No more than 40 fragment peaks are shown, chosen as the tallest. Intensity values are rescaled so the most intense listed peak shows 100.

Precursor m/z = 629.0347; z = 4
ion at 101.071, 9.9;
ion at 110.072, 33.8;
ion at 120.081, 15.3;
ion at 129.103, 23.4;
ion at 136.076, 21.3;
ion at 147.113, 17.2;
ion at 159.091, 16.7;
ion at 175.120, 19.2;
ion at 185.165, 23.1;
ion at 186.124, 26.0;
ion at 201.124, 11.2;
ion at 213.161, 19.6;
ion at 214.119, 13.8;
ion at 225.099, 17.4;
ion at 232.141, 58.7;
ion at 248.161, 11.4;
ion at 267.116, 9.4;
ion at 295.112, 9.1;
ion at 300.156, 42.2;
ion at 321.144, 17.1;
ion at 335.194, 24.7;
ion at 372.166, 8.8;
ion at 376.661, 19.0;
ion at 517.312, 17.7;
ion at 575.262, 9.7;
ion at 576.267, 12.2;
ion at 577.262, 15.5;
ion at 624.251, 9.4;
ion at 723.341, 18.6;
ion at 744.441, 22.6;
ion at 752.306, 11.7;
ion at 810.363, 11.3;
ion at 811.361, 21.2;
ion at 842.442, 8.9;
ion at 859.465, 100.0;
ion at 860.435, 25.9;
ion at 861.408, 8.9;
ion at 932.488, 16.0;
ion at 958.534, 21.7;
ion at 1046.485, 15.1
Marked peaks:
* 101.071 = imm Q
* 110.072 = imm H
* 120.081 = imm F
* 136.076 = imm Y
* 159.091 = imm W
* 175.120 = y1
* 225.099 = b2
* 232.141 = y2
* 372.166 = b3
* 376.661 = b6^2
* 624.251 = b5
* 723.341 = y6
* 752.306 = b6
* 1046.485 = y8
Candidates:
  SHFHDQINC[Carbamidomethyl]NTIWHNVYDGR: fairly high
Precursor error: +0.2 ppm | Backbone bonds with an ion: 8 of 19 | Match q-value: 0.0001 | Species: Neurospora crassa | Residues the ladder does not order: S1-H2, H4-D5, I7-I12, W13-H14, N15-D18

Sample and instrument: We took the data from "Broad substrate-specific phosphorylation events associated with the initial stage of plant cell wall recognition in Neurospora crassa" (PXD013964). In terms of species, the sample is from Neurospora crassa. Recorded for this sample: strain: FGSC 2489; genotype: wild type; medium: Vogel's salts, pre-grown on 2% sucrose; treatment: D-xylose; dose: 2 mM; time: 2 minute. Enzymatic digestion was performed using trypsin. The instrument used was Q Exactive.